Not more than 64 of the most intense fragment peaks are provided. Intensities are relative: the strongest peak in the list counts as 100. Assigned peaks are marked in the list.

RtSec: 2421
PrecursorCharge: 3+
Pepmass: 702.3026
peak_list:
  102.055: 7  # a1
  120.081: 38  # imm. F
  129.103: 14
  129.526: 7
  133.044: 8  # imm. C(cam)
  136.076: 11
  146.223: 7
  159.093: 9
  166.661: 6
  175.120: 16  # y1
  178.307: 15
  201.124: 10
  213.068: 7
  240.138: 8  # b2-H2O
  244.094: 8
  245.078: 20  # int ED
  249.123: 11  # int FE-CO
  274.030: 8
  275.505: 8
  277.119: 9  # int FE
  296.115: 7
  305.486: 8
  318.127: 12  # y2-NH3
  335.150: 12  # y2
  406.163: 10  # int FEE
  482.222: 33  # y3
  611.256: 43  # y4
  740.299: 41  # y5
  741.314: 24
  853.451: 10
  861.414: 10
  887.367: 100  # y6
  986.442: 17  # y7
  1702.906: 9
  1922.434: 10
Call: EKM[Oxidation]NQVEDEVFEEFC[Carbamidomethyl]R (fairly confident)
Elemental formula: C88H133N23O33S2 | Calculated mass: 2103.8878 Da | Mass error: -0.8 ppm | From protein: Structural maintenance of chromosomes protein 1A (SMC1A, Q14683) | Residues: 767-782 | Protein's organism: Homo sapiens | Precursor neutral mass: 2103.886 Da | Order not shown by the fragments: E1-E9

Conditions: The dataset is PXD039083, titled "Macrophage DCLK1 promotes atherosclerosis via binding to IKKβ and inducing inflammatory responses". The sample was obtained from Homo sapiens. The sample: strain: HEK293T; material: cell lysate immunoprecipitate; genotype: Flag-DCLK1 overexpression; extract: co-immunoprecipitation. The enzyme used for digestion was trypsin. Precursors were fragmented using HCD; instrument: Q Exactive Plus.